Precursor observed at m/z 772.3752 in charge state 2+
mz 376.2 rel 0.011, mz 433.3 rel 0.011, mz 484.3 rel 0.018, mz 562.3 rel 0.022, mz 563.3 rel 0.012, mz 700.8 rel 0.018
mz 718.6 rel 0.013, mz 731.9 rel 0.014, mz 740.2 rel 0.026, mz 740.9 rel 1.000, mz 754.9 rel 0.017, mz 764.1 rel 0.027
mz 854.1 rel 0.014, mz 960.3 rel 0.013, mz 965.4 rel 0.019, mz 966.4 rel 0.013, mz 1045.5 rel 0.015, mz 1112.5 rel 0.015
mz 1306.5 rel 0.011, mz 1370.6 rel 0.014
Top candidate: (+229.16)-DM(+15.99)STWVFGAER
Match probability: 60%
Neutral mass: 1542.736 Da
Peak assignments: 764.1: precursor-NH3 2+, 1112.5: b7

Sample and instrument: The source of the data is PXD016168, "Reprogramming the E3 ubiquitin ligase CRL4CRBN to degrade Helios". Taxonomy: Homo sapiens. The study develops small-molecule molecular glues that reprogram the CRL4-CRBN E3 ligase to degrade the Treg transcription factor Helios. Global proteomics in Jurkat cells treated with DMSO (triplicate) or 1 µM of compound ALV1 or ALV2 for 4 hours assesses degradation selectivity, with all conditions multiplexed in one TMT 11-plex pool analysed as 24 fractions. Conditions of this sample: run type: fraction series; strain: Jurkat; material: cells; health: T-cell acute lymphoblastic leukemia cell line; time: 4 hours; tmt channels: vehicle (DMSO) x3, ALV1 1 µM, ALV2 1 µM; fraction: 5. Digestion was done with trypsin. Acquisition details: instrument Orbitrap Fusion Lumos, fragmentation CID. Fragments were measured at unit resolution, so match them within 0.5 m/z.